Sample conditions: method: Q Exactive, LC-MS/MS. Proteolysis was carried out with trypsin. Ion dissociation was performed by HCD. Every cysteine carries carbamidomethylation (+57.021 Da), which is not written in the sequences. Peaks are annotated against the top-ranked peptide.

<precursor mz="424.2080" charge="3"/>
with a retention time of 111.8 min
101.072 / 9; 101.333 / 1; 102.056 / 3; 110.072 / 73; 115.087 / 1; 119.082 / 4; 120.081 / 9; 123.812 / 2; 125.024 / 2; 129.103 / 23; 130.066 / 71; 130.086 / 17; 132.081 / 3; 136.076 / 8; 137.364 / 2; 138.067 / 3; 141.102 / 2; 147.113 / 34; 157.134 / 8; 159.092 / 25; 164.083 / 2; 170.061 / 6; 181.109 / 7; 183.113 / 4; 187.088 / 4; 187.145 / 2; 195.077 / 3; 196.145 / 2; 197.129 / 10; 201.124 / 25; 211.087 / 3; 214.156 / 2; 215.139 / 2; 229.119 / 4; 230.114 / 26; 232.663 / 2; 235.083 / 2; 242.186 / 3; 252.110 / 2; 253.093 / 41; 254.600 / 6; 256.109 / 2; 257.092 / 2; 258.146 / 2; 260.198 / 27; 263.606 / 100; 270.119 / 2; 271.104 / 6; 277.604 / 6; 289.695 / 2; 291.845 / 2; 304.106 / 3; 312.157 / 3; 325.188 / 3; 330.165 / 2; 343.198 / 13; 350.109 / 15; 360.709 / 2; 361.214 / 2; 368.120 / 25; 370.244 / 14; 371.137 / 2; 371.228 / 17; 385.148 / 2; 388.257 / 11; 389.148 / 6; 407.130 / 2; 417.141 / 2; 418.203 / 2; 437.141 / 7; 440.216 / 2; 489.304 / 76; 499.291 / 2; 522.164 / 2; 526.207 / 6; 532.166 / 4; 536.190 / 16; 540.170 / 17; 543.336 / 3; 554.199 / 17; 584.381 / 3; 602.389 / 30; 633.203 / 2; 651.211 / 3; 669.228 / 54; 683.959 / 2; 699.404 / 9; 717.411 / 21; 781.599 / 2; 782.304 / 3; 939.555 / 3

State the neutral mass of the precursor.
1269.602 Da. Working: subtract the proton mass 1.00728 from the m/z, then multiply by 3.

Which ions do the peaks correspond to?
147.11 (y1 +K) | 260.20 (y2 +L) | 388.26 (y3 +Q) | 489.30 (y4 +T) | 602.39 (y5 +L) | 717.41 (y6 +D) | 253.09 (b2 +HD) | 368.12 (b3 +N(+0.98)) | 554.20 (b4 +W) | 277.60 (b4^2) | 669.23 (b5 +D) | 129.10 (y1-H2O) | 130.09 (y1-NH3) | 242.19 (y2-H2O) | 370.24 (y3-H2O) | 371.23 (y3-NH3) | 584.38 (y5-H2O) | 699.40 (y6-H2O) | 235.08 (b2-H2O) | 350.11 (b3-H2O) | 536.19 (b4-H2O) | 651.21 (b5-H2O) | 526.21 (a4) | 418.20 (prec-H2O^3) | 187.15 (int(LT-CO)) | 197.13 (int(LT-H2O)) | 201.12 (int(DL-CO)) | 215.14 (int(LT)) | 229.12 (int(DL)) | 230.11 (int(TQ)) | 312.16 (int(DLT-H2O)) | 325.19 (int(LTQ-H2O)) | 330.17 (int(DLT)) | 343.20 (int(LTQ)) | 417.14 (int(DN(+0.98)W)) | 532.17 (int(DN(+0.98)WD)) | 101.07 (imm(Q)) | 110.07 (imm(H)) | 159.09 (imm(W))

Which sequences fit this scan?
HDN(+0.98)WDLTQLK
Confidence in the match: almost certain

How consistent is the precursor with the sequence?
By calculation the m/z is 424.2069, which means an error of +2.5 ppm.

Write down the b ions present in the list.
b2, b3, b4 and b5.

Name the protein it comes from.
Serum paraoxonase/lactonase 3 (PON3, Q15166), residues 250 to 259.